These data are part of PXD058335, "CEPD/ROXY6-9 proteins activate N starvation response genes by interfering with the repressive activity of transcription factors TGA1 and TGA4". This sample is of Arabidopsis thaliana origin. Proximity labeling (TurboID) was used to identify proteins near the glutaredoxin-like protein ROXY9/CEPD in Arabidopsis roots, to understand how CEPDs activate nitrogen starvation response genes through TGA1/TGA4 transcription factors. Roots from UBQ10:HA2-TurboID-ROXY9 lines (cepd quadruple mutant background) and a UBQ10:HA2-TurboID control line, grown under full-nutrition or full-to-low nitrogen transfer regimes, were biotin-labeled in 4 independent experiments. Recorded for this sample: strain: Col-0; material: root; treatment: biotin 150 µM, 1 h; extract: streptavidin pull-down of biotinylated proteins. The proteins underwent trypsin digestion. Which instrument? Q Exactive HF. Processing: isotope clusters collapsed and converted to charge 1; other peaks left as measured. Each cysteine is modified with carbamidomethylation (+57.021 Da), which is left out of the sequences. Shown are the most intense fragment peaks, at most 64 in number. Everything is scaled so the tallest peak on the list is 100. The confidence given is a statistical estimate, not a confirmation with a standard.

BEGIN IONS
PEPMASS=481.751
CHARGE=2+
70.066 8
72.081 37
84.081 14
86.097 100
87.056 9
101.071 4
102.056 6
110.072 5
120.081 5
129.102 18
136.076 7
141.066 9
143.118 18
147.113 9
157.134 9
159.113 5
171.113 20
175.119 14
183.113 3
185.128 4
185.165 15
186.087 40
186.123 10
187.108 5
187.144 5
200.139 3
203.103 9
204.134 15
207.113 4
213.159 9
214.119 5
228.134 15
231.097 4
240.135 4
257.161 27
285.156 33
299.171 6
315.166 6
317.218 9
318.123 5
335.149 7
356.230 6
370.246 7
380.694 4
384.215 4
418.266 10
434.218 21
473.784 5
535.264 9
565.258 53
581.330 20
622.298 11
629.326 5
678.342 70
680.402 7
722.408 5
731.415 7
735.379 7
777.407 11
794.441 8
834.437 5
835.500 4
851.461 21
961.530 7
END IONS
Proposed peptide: GGAVLMVCR, probability 99%
Bonds covered: 6 of 8 | Neutral mass: 961.487 Da | Residues the ladder does not order: G1-A3
Peak labels:
* 175.119 = y1
* 335.149 = y2
* 434.218 = y3
* 565.258 = y4
* 678.342 = y5
* 777.407 = y6
* 186.087 = b3
* 285.156 = b4
* 318.123 = y2-NH3
* 380.694 = y6-NH3 2+
* 87.056 = a2
* 257.161 = a4
* 143.118 = int(AV-CO)
* 171.113 = int(AV)
* 185.165 = int(VL-CO)
* 213.159 = int(VL)
* 228.134 = int(GAV)
* 72.081 = imm. V
* 86.097 = imm. L/I